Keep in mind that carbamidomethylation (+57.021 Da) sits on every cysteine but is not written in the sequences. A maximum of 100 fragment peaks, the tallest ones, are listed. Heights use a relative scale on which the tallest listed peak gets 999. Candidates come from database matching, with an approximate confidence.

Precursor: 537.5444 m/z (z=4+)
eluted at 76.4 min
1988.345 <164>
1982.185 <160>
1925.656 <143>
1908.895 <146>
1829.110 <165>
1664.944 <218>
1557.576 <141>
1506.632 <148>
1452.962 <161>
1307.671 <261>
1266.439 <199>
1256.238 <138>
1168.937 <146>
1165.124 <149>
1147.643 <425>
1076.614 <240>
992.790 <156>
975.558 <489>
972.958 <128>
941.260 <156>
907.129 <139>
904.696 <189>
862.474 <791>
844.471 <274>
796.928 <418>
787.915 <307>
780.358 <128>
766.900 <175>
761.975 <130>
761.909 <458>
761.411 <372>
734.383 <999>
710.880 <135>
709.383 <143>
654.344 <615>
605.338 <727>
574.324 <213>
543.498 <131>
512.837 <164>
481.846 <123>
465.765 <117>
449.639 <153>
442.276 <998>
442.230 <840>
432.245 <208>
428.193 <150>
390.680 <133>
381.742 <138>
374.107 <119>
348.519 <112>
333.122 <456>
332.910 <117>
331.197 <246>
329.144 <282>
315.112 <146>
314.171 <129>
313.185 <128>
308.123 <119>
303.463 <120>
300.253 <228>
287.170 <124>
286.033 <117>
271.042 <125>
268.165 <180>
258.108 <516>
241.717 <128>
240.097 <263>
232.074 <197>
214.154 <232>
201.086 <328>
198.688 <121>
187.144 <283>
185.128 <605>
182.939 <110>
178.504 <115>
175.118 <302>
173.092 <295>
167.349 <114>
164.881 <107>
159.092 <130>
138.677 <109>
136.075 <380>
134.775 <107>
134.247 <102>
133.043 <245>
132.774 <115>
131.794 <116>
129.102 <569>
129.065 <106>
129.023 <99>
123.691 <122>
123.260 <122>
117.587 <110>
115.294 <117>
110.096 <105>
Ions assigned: 133.04 -> imm. C(cam), 136.08 -> imm. Y, 173.09 -> int. AT, 175.12 -> y1, 185.13 -> b2, 201.09 -> int. AE, 232.07 -> int. CA, 240.10 -> int. EQ-H2O, 258.11 -> int. EQ, 268.17 -> int. PAV, 313.19 -> int. QIA, 314.17 -> b3, 315.11 -> int. CAT-H2O, 329.14 -> int. AEQ, 333.12 -> int. CAT, 442.23 -> b4, 442.28 -> y4, 574.32 -> y10 2+, 605.34 -> y5, 654.34 -> y11 2+, 709.38 -> b7-H2O, 710.88 -> y12 2+, 734.38 -> y6, 761.41 -> y13 2+, 761.91 -> y13 2+ iso1, 787.92 -> y14-H2O 2+, 796.93 -> y14 2+, 844.47 -> y7-H2O, 862.47 -> y7, 975.56 -> y8, 1076.61 -> y9, 1147.64 -> y10, 1307.67 -> y11
Call: LAEQIATLCATLKEYPAVR
Confidence: 99%
Close rivals: -
Mods: only the fixed ones; Error: +1.3 ppm; Bonds covered: 15 of 18; Protein's organism: Homo sapiens; Stretches of unproven order: L1-A2, P16-V18

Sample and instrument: This one is from Homo sapiens. Cleavage enzyme: trypsin. The data were collected using HCD fragmentation.